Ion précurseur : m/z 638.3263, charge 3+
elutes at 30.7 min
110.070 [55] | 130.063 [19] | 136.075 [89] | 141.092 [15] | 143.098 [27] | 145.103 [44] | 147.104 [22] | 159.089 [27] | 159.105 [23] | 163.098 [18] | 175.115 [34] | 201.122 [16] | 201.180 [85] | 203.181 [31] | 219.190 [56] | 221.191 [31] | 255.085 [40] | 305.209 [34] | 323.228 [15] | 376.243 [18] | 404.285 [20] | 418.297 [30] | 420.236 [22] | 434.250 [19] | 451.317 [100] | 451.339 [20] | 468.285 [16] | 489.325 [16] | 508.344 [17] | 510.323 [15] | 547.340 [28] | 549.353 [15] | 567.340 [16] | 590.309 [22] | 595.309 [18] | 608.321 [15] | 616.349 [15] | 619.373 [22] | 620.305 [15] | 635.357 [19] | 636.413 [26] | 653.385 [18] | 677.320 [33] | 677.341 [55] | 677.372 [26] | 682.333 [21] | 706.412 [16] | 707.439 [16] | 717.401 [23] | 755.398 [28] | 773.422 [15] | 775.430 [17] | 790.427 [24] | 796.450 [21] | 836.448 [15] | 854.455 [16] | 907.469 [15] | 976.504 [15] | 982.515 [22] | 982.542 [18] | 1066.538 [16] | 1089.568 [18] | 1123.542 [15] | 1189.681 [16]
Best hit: [+304.2054]-LESTGDSELGNLMSR, strong, 90%
Modified residues: an iTRAQ 8-plex tag on the N-terminus
Formula: C71[13C]7H133N22[15N]O30S
Monoisotopic mass: 1911.9515 Da
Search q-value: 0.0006
Species: Arachis hypogaea
Measured neutral mass: 1911.957 Da
Peak annotations: b1 = 418.297 | b2 = 547.340 | y6 = 677.341 | y7 = 790.427 | b6 = 907.469 | b8 = 1123.542

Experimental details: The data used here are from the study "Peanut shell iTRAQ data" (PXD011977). Material from Arachis hypogaea was analysed. Sample details: run type: fraction series; material: shell; extract: high-pH reversed-phase peptide fraction; itraq channels: mixed treatment conditions. Proteolysis: trypsin. Instrument = TripleTOF 5600.